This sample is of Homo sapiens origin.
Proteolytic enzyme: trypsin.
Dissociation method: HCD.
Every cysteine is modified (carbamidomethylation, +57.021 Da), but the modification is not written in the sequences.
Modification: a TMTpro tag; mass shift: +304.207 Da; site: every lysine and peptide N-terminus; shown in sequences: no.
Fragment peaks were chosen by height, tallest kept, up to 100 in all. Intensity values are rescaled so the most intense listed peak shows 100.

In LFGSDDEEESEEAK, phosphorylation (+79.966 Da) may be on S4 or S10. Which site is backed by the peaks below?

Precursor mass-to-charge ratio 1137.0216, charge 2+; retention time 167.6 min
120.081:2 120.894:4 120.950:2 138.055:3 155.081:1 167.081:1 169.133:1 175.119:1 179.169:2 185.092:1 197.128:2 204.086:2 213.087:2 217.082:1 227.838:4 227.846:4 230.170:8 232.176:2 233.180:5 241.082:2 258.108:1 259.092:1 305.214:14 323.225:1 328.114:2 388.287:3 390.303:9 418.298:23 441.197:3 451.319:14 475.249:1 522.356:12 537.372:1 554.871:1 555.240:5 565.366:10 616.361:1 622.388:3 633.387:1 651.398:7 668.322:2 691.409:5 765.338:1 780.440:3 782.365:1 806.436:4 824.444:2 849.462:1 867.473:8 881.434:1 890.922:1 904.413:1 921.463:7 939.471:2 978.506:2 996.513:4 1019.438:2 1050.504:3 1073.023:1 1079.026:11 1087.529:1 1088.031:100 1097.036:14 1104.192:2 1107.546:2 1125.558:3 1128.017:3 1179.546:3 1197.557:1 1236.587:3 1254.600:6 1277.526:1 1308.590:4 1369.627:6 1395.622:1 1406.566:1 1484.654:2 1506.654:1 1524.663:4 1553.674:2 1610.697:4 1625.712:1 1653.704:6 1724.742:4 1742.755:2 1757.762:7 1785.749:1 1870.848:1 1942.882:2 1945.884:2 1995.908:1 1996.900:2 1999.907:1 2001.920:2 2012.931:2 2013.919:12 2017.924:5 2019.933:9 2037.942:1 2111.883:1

The peptide is LFGS(+79.97)DDEEESEEAK, with the modification on S4. y5+ at 867.473, y8+ at 1254.600 and y9+ at 1369.627 can be matched with the modification on S4, but not with it on S10.

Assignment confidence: 99%
Fragment assignments:
m/z 451.319: y1+
m/z 522.356: y2+
m/z 651.398: y3+
m/z 780.440: y4+
m/z 867.473: y5+
m/z 996.513: y6+
m/z 1125.558: y7+
m/z 1254.600: y8+
m/z 1369.627: y9+
m/z 1484.654: y10+
m/z 418.298: b1+
m/z 565.366: b2+
m/z 622.388: b3+
m/z 904.413: b5+
m/z 1019.438: b6+
m/z 1277.526: b8+
m/z 1406.566: b9+
m/z 633.387: y3-H2O+
m/z 849.462: y5-H2O+
m/z 978.506: y6-H2O+
m/z 1107.546: y7-H2O+
m/z 1236.587: y8-H2O+
m/z 1553.674: y11-H3PO4+
m/z 1610.697: y12-H3PO4+
m/z 1757.762: y13-H3PO4+
m/z 691.409: b4-H3PO4+
m/z 806.436: b5-H3PO4+
m/z 921.463: b6-H3PO4+
m/z 1050.504: b7-H3PO4+
m/z 1179.546: b8-H3PO4+
m/z 1308.590: b9-H3PO4+
m/z 1395.622: b10-H3PO4+
m/z 1524.663: b11-H3PO4+
m/z 1653.704: b12-H3PO4+
m/z 1724.742: b13-H3PO4+
m/z 390.303: a1+
m/z 537.372: a2+
m/z 1088.031: prec-H3PO4++
m/z 1128.017: prec-H2O++
m/z 217.082: internal ES
m/z 241.082: internal EE-H2O
m/z 259.092: internal EE
m/z 120.081: immonium F
m/z 305.214: cleaved tag